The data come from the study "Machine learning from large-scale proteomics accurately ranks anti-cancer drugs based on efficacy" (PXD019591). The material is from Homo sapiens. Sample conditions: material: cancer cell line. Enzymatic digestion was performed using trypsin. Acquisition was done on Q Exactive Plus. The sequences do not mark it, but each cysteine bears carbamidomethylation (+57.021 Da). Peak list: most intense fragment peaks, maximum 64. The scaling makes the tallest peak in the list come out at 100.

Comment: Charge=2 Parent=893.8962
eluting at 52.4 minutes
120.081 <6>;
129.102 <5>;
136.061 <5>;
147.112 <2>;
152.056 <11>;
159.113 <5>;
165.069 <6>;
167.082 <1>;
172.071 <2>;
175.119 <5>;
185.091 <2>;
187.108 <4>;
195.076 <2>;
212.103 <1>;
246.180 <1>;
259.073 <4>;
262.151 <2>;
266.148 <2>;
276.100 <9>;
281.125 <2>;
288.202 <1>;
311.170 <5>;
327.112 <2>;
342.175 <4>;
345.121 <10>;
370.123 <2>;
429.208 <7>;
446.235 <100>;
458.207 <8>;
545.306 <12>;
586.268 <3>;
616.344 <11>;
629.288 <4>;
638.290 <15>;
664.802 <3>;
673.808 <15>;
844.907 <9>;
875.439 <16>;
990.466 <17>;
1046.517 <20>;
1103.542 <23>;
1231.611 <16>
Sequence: M[+15.9949]QS[+79.9663]LQLDCVAVPSSR
Confidence in the match: 99%
Lower-ranked matches: nothing close
Mass error: -0.7 ppm; Intensity explained: 67%; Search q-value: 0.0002; Organism: Homo sapiens; Precursor neutral mass: 1785.778 Da; Stretches of unproven order: M1-Q2, S3-L4, C8-V9, P12-S13
Explained peaks:
internal-PS-H2O: 167.082
y1: 175.119
internal-PS: 185.091
b2-CH4SO: 212.103
b2-NH3: 259.073
y2: 262.151
b2: 276.100
b3-H3PO4: 345.121
y4-NH3: 429.208
y4: 446.235
b4-H3PO4: 458.207
y5: 545.306
b5-H3PO4: 586.268
y6: 616.344
p-H3PO4^2: 844.907
y8: 875.439
y9: 990.466
y10: 1103.542
y11: 1231.611